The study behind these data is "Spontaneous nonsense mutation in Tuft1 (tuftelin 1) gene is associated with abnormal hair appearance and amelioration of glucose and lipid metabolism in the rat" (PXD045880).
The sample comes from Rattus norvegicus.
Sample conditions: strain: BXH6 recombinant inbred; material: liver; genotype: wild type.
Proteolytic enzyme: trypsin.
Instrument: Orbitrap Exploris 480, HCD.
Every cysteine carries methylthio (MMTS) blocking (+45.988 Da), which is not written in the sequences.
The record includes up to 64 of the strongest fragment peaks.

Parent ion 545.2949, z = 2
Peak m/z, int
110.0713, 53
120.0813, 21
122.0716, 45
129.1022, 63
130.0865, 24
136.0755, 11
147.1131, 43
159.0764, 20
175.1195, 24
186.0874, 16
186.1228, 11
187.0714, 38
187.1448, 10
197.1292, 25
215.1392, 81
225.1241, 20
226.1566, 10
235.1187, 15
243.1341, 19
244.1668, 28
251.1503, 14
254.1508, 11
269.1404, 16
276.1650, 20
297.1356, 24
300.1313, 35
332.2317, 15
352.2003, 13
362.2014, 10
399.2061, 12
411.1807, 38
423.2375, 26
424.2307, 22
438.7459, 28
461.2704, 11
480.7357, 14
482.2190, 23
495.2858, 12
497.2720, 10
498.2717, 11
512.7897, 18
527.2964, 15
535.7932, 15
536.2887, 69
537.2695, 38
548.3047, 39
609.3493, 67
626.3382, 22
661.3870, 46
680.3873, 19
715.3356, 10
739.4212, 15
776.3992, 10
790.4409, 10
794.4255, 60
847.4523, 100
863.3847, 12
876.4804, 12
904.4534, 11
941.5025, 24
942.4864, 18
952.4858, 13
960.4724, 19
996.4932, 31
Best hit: ELGELSEGKK (confidence 99%)
Elemental formula: C46H80N12O18 | Calculated monoisotopic mass: 1088.5714 Da | Error: +3.6 ppm | Bonds covered: 6 of 9 | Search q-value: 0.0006 | Protein: 15-oxoprostaglandin 13-reductase (Ptgr3, D4A264) | Residues: 166-175 | Protein's organism: Rattus norvegicus | Measured neutral mass: 1088.575 Da
Peak identities: 847.4523 [y8] | 215.1392 [a2] | 536.2887 [precursor-H2O^2+] | 129.1022 [y1-H2O] | 661.3870 [y6] | 147.1131 [y1] | 548.3047 [y5] | 130.0865 [y1-NH3] | 424.2307 [y8^2+] | 225.1241 [b2-H2O] | 243.1341 [b2] | 332.2317 [y3] | 461.2704 [y4]